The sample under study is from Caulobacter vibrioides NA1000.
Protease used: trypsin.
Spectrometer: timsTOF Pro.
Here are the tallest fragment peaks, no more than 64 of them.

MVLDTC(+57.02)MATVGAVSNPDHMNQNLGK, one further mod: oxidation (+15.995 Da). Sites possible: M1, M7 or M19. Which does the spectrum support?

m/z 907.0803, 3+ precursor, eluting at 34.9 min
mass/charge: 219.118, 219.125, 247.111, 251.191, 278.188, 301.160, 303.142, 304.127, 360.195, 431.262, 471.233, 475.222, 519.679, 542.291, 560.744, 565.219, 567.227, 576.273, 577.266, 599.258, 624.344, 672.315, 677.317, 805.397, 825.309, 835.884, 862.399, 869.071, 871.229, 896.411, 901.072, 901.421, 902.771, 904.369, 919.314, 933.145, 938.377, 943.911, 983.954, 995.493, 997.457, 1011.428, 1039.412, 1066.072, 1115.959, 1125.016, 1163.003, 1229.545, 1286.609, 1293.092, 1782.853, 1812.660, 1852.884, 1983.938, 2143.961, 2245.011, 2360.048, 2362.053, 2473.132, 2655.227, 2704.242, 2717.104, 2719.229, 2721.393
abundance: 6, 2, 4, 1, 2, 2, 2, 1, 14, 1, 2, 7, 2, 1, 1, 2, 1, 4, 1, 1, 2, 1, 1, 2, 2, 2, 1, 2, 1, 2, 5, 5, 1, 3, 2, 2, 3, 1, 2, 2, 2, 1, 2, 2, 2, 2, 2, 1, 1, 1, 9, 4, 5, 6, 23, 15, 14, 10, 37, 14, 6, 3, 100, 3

The evidence from y20 at 2143.961, y21 at 2245.011 and y23 at 2473.132 fits M1 and not M7. Checked against y20 at 2143.961, y21 at 2245.011 and y23 at 2473.132: M1 fits, no fit for M19. The peptide is M(+15.99)VLDTC(+57.02)MATVGAVSNPDHMNQNLGK; the site is M1.

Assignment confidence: 0.99
Peaks accounted for:
mz,ion
219.118,a2
247.111,b2
360.195,b3
431.262,y4
471.233,y8++
475.222,b4
542.291,y5-NH3
576.273,b5
577.266,y10++
901.072,parent-H2O+++
901.421,parent-NH3+++
938.377,b8
983.954,y19-NH3++
1011.428,a9
1039.412,b9
1286.609,y24++
1852.884,y18
1983.938,y19
2143.961,y20
2245.011,y21
2360.048,y22
2473.132,y23
2719.229,parent